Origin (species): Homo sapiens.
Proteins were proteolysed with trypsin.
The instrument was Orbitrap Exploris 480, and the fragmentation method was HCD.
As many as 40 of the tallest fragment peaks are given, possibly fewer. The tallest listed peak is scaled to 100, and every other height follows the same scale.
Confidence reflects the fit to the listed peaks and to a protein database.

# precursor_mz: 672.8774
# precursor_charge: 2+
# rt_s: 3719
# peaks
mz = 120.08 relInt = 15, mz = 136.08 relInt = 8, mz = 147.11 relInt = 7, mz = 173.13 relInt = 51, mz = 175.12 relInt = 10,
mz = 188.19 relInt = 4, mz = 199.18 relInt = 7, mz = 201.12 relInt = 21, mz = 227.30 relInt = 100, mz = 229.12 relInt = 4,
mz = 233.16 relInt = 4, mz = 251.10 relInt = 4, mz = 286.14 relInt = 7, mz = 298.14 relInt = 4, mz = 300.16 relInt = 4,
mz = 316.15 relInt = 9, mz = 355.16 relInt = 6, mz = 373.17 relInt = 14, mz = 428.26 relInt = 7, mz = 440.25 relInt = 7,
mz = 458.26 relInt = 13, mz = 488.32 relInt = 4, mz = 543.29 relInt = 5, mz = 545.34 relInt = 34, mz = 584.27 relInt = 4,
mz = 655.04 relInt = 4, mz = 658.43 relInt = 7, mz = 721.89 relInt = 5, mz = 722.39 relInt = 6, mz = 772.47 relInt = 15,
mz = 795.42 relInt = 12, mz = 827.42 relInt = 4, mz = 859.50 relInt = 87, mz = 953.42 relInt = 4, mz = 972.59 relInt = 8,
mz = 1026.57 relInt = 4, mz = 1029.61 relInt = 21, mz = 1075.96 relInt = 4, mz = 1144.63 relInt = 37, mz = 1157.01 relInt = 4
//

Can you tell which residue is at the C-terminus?
Arginine (R)

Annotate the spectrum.
859.50 = y8, 173.13 = a2, 1144.63 = y11, 545.34 = y5, 201.12 = b2, 1029.61 = y10, 772.47 = y7, 373.17 = b4, 175.12 = y1, 316.15 = b3, 972.59 = y9, 658.43 = y6, 286.14 = int(LDG), 355.16 = b4-H2O, 229.12 = int(LD), 298.14 = b3-H2O, 488.32 = y4

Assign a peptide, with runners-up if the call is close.
SLDGISNIGSIIR
Conf.: 0.99
Alternatives: none close

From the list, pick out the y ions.
y1, y4, y5, y6, y7, y8, y9, y10 and y11.

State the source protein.
Phospholipid scramblase 4 (PLSCR4, Q9NRQ2), residues 265 to 277.

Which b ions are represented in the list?
b2, b3 and b4.

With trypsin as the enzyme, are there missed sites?
Missed sites: 0.